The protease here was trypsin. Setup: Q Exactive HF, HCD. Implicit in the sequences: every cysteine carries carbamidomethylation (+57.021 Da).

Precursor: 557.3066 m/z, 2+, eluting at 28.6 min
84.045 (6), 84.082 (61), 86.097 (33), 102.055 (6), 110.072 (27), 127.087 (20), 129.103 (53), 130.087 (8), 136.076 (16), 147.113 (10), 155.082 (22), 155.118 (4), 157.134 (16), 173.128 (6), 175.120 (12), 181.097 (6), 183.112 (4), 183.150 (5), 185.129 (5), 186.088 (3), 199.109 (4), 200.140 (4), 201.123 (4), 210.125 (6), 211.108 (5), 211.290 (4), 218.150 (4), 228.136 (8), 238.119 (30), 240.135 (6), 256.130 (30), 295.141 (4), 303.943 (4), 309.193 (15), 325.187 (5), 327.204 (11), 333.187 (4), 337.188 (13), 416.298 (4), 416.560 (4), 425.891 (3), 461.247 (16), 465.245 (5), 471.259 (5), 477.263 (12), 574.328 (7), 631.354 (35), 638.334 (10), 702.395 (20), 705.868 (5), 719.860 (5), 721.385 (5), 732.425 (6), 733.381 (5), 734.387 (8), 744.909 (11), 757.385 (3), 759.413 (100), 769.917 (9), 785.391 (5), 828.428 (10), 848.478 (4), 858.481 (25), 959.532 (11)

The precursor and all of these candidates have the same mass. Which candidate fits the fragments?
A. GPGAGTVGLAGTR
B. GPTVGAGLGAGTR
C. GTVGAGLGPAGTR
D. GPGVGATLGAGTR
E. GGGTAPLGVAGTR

B fits best. How many b and y ions does each candidate match? 5 for A, 11 for B, 2 for C, 6 for D and 2 for E.

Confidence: 90%
Fragment matches: 175.12 [y(1)]; 333.19 [y(3)]; 461.25 [y(5)]; 574.33 [y(6)]; 631.35 [y(7)]; 702.40 [y(8)]; 759.41 [y(9)]; 858.48 [y(10)]; 959.53 [y(11)]; 155.08 [b(2)]; 256.13 [b(3)]; 471.26 [y(11)-H2O^2]; 238.12 [b(3)-H2O]; 337.19 [b(4)-H2O]; 465.25 [b(6)-H2O]; 127.09 [a(2)]; 228.14 [a(3)]; 173.13 [internal TV-CO]; 181.10 [internal PT-H2O]; 183.11 [internal TV-H2O]; 186.09 [internal GAG]; 199.11 [internal PT]; 201.12 [internal TV]; 86.10 [L/I immonium]